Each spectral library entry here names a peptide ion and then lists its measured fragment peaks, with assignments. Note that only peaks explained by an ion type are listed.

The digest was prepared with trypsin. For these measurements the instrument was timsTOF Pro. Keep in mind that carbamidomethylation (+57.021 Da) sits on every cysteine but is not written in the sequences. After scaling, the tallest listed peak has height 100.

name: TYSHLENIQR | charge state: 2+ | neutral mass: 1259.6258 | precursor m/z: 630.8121
#m/z | norm. int. | annotation
237.120 | 27 | a2
455.243 | 34 | y7^2+
489.756 | 14 | y8-18^2+
498.762 | 41 | y8^2+
571.276 | 14 | y9-18^2+
602.290 | 24 | b5
659.337 | 36 | y5
731.340 | 14 | b6
772.420 | 100 | y6
909.467 | 15 | y7
996.514 | 78 | y8
P(correct): 99%

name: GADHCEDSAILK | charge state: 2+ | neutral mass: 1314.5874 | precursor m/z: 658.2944
#m/z | norm. int. | annotation
243.166 | 5 | y2-17
260.194 | 24 | y2
381.150 | 9 | b4
463.157 | 6 | b9-18^2+
472.162 | 6 | b9^2+
513.182 | 14 | a5
536.751 | 48 | y9^2+
541.178 | 10 | b5
585.264 | 5 | y10-18^2+
594.268 | 22 | y10^2+
629.781 | 13 | y11^2+
646.372 | 12 | y6
649.290 | 14 | prec-18^2+
649.789 | 20 | prec-17^2+
670.215 | 22 | b6
775.410 | 19 | y7
776.411 | 19 | y7 13C
785.245 | 51 | b7
844.286 | 5 | a8
854.269 | 13 | b8-18
872.267 | 31 | b8
915.313 | 22 | a9
925.306 | 28 | b9-18
935.444 | 31 | y8
943.312 | 100 | b9
1056.394 | 64 | b10
1072.491 | 8 | y9
1169.472 | 21 | b11
P(correct): 99%